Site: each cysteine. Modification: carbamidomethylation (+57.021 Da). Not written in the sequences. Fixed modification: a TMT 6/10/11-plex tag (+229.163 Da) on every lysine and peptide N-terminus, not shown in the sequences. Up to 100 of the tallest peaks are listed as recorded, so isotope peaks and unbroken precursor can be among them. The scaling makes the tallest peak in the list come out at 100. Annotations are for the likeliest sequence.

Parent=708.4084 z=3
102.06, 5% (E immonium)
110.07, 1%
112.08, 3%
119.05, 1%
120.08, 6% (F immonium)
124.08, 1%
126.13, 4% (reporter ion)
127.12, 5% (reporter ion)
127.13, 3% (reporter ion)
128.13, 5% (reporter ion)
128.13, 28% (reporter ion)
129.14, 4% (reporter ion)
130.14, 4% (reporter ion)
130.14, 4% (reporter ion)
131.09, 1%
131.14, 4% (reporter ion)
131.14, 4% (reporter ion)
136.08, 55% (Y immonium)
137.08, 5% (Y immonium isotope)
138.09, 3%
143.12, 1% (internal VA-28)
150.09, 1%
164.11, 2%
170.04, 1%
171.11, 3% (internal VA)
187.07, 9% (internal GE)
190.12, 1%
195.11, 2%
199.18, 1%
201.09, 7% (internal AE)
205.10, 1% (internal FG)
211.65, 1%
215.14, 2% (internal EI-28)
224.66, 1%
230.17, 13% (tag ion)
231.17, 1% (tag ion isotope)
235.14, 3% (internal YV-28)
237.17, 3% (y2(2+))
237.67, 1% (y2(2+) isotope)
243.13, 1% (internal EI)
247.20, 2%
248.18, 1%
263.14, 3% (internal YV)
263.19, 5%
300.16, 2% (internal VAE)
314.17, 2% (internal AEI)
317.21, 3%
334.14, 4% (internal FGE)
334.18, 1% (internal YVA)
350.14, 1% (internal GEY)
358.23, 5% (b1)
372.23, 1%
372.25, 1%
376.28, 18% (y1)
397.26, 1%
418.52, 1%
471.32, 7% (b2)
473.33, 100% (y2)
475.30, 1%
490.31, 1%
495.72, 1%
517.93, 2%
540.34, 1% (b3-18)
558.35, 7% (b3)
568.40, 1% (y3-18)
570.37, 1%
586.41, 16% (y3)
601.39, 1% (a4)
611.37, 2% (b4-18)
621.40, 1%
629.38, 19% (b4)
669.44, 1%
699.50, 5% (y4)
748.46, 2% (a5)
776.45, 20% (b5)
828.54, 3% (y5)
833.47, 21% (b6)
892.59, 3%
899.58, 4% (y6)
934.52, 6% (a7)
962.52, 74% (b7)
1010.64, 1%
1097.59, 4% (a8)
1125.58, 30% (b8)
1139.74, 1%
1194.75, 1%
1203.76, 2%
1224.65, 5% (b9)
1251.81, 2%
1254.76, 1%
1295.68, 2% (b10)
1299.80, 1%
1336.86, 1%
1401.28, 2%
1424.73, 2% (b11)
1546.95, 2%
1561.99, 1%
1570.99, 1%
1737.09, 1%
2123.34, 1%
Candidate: QLSAFGEYVAEILPK
Certainty: 0.99
PTMs: only the fixed ones
Elemental formula: C94[13C]8H161N19[15N]2O27
Error: -2.2 ppm
Intensity explained: 90%
Protein: NADH dehydrogenase [ubiquinone] iron-sulfur protein 3, mitochondrial (NDUFS3, O75489)
Species: Homo sapiens
Neutral mass: 2122.203 Da
Order not shown by the fragments: none

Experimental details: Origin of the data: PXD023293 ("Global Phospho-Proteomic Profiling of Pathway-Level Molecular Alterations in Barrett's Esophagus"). Source species: Homo sapiens. Recorded for this sample: material: esophageal biopsy; multiplexed: Barrett's esophagus, paired adjacent normal and non-Barrett's control biopsies. The protease here was trypsin. Instrument: Q Exactive HF-X. The peak lists were processed by MaxQuant, which moves fragments of known charge to their 1+ m/z.